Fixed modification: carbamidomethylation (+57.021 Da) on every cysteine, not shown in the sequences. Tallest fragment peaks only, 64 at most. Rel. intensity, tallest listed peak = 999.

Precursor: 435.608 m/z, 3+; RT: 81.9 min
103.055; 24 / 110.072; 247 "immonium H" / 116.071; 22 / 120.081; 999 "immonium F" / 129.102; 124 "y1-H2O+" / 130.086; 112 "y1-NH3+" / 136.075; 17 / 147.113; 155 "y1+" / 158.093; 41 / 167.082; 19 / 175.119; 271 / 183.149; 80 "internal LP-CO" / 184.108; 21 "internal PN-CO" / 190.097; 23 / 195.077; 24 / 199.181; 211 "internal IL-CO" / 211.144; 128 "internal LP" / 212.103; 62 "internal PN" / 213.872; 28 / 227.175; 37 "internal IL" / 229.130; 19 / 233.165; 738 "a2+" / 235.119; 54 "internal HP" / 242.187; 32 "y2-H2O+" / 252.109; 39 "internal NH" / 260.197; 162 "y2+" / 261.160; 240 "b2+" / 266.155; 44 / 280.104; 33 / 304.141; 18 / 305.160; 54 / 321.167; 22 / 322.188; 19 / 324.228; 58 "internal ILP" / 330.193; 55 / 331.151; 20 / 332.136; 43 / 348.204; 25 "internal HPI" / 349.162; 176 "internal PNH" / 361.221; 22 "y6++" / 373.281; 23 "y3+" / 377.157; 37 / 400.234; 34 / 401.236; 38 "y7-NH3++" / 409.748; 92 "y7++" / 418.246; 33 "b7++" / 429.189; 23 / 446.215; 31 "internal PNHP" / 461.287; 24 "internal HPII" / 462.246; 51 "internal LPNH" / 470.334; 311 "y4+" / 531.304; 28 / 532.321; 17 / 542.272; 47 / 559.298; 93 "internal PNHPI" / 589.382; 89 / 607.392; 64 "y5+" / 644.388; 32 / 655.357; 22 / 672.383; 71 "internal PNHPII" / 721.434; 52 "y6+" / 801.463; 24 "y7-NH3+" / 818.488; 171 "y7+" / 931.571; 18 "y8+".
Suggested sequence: LFILPNHPIIK - confident, 99%
Modifications: none
Elemental formula: C65H105N15O13
Monoisotopic mass: 1303.8016 Da
Bonds covered: 9 of 10
Order not fixed by the main ion series: L1-F2

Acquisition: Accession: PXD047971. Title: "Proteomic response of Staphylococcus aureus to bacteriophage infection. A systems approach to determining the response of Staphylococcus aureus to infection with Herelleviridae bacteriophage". The sample material stems from Staphylococcus aureus. Sample details: strain: SA191REV (sequence type 239); material: cells; medium: LB. Protease for the digest: trypsin. These spectra were measured on Q Exactive HF.